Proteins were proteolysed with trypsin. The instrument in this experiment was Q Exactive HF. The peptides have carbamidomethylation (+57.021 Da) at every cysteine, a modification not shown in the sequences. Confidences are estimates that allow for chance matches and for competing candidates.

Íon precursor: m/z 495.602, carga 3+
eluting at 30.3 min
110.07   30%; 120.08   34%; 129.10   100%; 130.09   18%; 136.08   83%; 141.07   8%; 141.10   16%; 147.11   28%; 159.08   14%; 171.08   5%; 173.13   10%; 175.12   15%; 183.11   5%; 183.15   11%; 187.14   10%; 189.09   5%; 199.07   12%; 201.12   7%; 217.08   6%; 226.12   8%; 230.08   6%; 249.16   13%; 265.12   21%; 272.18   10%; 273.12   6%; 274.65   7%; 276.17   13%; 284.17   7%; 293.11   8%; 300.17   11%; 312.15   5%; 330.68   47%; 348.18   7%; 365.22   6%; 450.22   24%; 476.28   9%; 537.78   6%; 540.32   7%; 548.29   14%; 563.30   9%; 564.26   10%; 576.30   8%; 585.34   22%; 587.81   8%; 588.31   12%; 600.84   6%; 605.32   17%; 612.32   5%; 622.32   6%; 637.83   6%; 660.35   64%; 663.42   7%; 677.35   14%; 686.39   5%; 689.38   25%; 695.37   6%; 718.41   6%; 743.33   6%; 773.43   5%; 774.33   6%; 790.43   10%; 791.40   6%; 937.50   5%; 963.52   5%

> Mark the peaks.
m/z 147.11: y1
m/z 564.26: y5
m/z 677.35: y6
m/z 790.43: y7
m/z 937.50: y8
m/z 537.78: y9++
m/z 548.29: b5
m/z 274.65: b5++
m/z 695.37: b6
m/z 348.18: b6++
m/z 129.10: y1-H2O
m/z 130.09: y1-NH3
m/z 226.12: b2-NH3
m/z 110.07: immonium H
m/z 120.08: immonium F

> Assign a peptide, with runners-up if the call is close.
{"KNPAHFLLSTNDK": "99%"}

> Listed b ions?
b5 and b6.

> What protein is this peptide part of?
Serine/threonine-protein phosphatase 2A 55 kDa regulatory subunit B (100124058, A0A7M7G8I5), residues 160 to 172.

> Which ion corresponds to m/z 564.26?
Assignment for m/z 564.26: y5, i.e. the last 5 residues (STNDK), charge 1+.